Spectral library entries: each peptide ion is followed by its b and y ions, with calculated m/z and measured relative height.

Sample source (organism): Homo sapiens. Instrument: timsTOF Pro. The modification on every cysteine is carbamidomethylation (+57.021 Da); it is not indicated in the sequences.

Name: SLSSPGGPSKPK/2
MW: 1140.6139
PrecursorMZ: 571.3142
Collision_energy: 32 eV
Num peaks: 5
244.166 92 y2
670.388 48 y7
767.441 28 y8
854.473 98 y9
941.505 100 y10

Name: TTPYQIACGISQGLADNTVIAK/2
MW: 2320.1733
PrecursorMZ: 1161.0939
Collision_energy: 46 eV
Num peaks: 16
331.234 76 y3
531.350 34 y5
591.277 100 b5
645.393 54 y6
704.361 69 b6
760.420 63 y7
775.398 84 b7
831.457 48 y8
935.429 39 b8
1001.563 91 y10
1105.535 97 b10
1129.621 19 y11
1216.653 47 y12
1329.737 24 y13
1386.759 20 y14
1546.789 9 y15

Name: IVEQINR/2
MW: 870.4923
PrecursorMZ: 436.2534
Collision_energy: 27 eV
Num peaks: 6
289.162 65 y2
402.246 56 y3
470.261 54 b4
530.305 100 y4
659.347 97 y5
758.416 93 y6

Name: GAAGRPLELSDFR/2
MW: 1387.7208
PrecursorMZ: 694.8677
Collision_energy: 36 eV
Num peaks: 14
322.187 32 y2
413.226 32 b5
510.278 14 b6
524.246 23 y4
623.362 29 b7
637.330 47 y5
752.405 5 b8
766.373 27 y6
865.489 25 b9
879.457 28 y7
952.521 18 b10
976.510 39 y8
1067.548 100 b11
1214.616 17 b12

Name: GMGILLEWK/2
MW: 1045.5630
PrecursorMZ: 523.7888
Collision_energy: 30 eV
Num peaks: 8
246.091 89 b3
333.192 38 y2
462.235 100 y3
472.259 86 b5
575.319 43 y4
688.403 55 y5
801.487 77 y6
858.508 88 y7

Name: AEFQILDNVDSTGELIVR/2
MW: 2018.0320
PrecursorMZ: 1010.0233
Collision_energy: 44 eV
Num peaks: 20
274.187 28 y2
348.155 23 b3
387.271 100 y3
476.214 35 b4
500.355 32 y4
589.298 85 b5
629.398 22 y5
686.420 24 y6
702.382 30 b6
787.467 45 y7
817.409 25 b7
874.499 50 y8
931.452 40 b8
989.526 27 y9
1030.520 39 b9
1088.595 21 y10
1202.638 29 y11
1317.664 22 y12
1430.749 12 y13
1543.833 7 y14

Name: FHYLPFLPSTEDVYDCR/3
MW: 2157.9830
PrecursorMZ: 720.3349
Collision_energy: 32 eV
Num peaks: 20
285.135 38 b2
335.150 42 y2
448.198 38 b3
450.177 34 y3
529.216 49 y8^2
561.282 46 b4
613.240 87 y4
621.259 91 y10^2
658.335 30 b5
677.801 41 y11^2
712.308 55 y5
805.403 70 b6
827.335 100 y6
918.487 54 b7
956.378 83 y7
1057.426 48 y8
1102.572 13 b9
1144.458 21 y9
1241.510 52 y10
1447.689 16 b12

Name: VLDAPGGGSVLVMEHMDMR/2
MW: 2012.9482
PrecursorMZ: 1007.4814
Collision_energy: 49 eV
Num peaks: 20
328.187 79 b3
399.224 100 b4
421.186 93 y3
496.277 55 b5
552.227 63 y4
553.298 45 b6
610.320 47 b7
667.341 43 b8
689.286 74 y5
754.373 55 b9
818.328 24 y6
853.441 38 b10
949.369 62 y7
966.525 52 b11
1048.437 48 y8
1161.521 59 y9
1260.590 52 y10
1347.622 46 y11
1518.686 62 y14
1615.739 31 y15

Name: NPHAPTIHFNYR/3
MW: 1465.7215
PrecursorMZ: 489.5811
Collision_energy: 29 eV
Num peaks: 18
368.680 56 y5^2
420.199 27 b4
452.225 55 y3
475.746 45 y7^2
508.259 48 b9^2
524.272 63 y8^2
559.791 32 y9^2
565.281 56 b10^2
599.294 82 y4
618.299 27 b6
628.320 20 y10^2
731.383 49 b7
736.353 100 y5
849.437 37 y6
950.484 25 y7
1047.537 31 y8
1118.574 16 y9
1129.554 27 b10

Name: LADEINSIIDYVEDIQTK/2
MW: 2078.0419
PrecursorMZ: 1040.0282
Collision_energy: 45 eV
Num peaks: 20
300.155 22 b3
376.219 100 y3
429.198 38 b4
489.303 22 y4
542.282 31 b5
604.330 28 y5
656.325 18 b6
733.373 24 y6
743.357 20 b7
832.441 46 y7
856.441 24 b8
969.525 12 b9
995.504 23 y8
1084.552 19 b10
1110.531 47 y9
1223.615 33 y10
1247.615 17 b11
1336.699 14 y11
1423.731 21 y12
1537.774 23 y13